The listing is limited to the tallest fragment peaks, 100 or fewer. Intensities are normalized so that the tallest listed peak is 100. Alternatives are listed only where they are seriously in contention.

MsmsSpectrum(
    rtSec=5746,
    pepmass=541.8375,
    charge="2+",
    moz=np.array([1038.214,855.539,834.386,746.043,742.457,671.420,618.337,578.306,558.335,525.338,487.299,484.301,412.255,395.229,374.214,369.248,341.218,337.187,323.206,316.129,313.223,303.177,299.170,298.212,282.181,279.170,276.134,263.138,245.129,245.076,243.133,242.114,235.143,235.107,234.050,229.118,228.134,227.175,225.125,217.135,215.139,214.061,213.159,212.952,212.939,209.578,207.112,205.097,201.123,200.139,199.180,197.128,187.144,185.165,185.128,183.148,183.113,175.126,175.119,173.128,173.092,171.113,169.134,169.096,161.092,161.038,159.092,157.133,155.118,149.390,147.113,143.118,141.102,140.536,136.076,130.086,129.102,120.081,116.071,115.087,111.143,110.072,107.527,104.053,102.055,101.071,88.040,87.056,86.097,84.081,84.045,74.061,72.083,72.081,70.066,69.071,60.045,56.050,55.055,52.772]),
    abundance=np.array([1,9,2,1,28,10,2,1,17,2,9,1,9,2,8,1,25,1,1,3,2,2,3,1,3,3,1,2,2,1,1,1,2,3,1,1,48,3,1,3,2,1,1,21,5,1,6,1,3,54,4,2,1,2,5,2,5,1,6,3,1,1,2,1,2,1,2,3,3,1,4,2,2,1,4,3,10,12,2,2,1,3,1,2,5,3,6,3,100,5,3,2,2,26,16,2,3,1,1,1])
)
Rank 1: NLIALALAQR (confidence 99%)
Modified residues: none
Calculated mass: 1081.6608 Da
Error: -0.3 ppm
Share of listed intensity explained: 60%
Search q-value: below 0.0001
Protein: Phospholipase (CNAG_02407, J9VPV7)
Residues: 437-446
Neutral mass: 1081.660 Da
Residues the ladder does not order: N1-L2
Peak assignments: imm L/I 86.097 | a2 200.139 | b2 228.134 | y7 742.457 | b3 341.218 | y5 558.335 | y6 671.420 | y8 855.539 | b4 412.255 | y4 487.299 | y3 374.214 | y1 175.119 | int. IA 185.128 | int. LI-CO 199.180 | imm Q 101.071 | int. IA-CO 157.133 | a1 87.056 | int. LI 227.175 | imm Q-NH3 84.045 | y2 303.177 | b4-NH3 395.229 | b5 525.338 | a3 313.223 | int. IALA 369.248 | b3-H2O 323.206 | int. LIA 298.212

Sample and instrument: The sample was prepared from Cryptococcus neoformans VNI. Cells were broken by bead beating in lysis buffer and the cytoplasmic extract was cleaned on a concentrator gel. Proteins were reduced, alkylated and digested in-gel with trypsin. Label-free nanoLC-MS/MS was run on an EASY-nLC1000 with a Q Exactive HF. The sample: strain: clinical isolate 2807 (VNI); material: cytoplasmic protein extract of yeast cells; medium: minimal medium. The proteins underwent trypsin digestion. The mass spectrometer used for acquisition was Q Exactive HF.